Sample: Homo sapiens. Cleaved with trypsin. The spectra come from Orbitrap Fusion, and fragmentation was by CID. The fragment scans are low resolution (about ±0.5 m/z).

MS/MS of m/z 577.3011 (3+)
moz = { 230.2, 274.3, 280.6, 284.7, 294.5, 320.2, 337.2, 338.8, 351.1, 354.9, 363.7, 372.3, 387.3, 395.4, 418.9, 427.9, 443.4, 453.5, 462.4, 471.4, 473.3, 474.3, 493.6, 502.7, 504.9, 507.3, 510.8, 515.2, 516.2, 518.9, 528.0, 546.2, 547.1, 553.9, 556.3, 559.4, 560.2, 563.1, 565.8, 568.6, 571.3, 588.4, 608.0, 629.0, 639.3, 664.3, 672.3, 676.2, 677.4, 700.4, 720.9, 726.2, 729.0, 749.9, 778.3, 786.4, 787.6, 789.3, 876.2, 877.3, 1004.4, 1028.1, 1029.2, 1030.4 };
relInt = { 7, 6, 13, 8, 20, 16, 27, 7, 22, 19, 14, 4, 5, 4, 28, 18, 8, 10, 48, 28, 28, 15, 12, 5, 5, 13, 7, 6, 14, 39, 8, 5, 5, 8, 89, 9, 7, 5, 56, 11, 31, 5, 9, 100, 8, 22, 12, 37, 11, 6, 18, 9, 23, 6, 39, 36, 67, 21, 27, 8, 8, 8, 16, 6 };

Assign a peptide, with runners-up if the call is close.
(tmt)-HSNASQSLC(cam)EIVR
Conf.: 99%

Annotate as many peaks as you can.
462.4: b7-H2O++, 778.3: b12++, 518.9: b8-H2O++, 676.2: y5, 571.3: precursor-H2O+++, 471.4: b7++, 876.2: y7, 729.0: b11++, 789.3: y6, 427.9: b6++, 320.2: b4++, 363.7: b5++, 516.2: y4, 672.3: b10++, 677.4: y5 M+1, 726.2: b5, 608.0: b9++, 877.3: y7 M+1, 639.3: b4, 284.7: b3++, 1004.4: y8, 528.0: b8++, 338.8: y5++, 274.3: y2, 502.7: y8++, 387.3: y3, 546.2: y9++, 395.4: y6++